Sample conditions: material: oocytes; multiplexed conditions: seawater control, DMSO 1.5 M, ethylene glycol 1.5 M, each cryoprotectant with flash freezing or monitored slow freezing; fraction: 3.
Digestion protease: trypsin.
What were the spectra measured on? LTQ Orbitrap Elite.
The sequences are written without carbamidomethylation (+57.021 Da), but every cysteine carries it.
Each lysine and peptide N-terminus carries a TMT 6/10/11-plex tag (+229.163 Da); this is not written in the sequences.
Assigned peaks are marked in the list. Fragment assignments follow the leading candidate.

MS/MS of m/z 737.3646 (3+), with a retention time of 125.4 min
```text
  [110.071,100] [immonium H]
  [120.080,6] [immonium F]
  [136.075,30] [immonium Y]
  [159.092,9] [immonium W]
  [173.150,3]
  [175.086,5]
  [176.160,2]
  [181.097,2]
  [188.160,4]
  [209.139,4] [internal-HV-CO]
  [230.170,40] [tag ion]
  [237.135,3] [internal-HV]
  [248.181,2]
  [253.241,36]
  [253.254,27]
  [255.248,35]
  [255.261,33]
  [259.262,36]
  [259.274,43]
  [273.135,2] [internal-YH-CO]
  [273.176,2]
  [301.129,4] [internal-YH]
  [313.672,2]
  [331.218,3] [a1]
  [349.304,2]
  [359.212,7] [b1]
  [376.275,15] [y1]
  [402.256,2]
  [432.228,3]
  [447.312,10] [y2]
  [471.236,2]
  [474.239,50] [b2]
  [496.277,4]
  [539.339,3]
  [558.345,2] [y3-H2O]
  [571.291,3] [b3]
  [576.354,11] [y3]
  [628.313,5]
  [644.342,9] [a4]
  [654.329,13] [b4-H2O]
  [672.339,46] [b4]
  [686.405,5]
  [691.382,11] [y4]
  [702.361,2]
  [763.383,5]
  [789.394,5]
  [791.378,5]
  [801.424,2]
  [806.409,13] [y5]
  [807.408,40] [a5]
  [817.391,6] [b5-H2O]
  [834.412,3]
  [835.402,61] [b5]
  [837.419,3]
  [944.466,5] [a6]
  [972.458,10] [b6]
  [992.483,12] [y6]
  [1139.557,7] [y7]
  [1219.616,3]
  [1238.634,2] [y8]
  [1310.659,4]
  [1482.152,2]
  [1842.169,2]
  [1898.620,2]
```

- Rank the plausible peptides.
  EDPTYHVFWDDEAK
Posterior probability: 0.99

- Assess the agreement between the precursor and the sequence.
  The theoretical value, m/z 737.3651, yields a relative error of -0.6 ppm.